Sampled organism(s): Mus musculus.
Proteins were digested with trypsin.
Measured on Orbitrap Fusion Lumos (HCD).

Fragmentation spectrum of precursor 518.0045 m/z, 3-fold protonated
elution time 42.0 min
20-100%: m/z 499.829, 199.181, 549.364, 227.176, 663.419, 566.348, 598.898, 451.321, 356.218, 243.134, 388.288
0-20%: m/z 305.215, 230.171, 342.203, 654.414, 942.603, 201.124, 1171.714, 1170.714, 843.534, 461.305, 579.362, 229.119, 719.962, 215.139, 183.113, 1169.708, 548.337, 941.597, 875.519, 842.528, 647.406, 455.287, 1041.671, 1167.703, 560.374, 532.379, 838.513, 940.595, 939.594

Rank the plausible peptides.
ILEVVK(tmtpro)DK(tmtpro) (secure)

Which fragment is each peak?
451.321: y1
566.348: y2
499.829: y3^2
549.364: y4^2
598.898: y5^2
663.419: y6^2
719.962: y7^2
227.176: b2
356.218: b3
455.287: b4
548.337: y2-H2O
654.414: y6-H2O^2
199.181: a2
201.124: internal EV-CO
215.139: internal LE-CO
229.119: internal EV
243.134: internal LE
342.203: internal LEV
532.379: internal VK(tmtpro)
647.406: internal VK(tmtpro)D
305.215: intact tag

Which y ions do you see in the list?
y1, y2, y3, y4, y5, y6 and y7.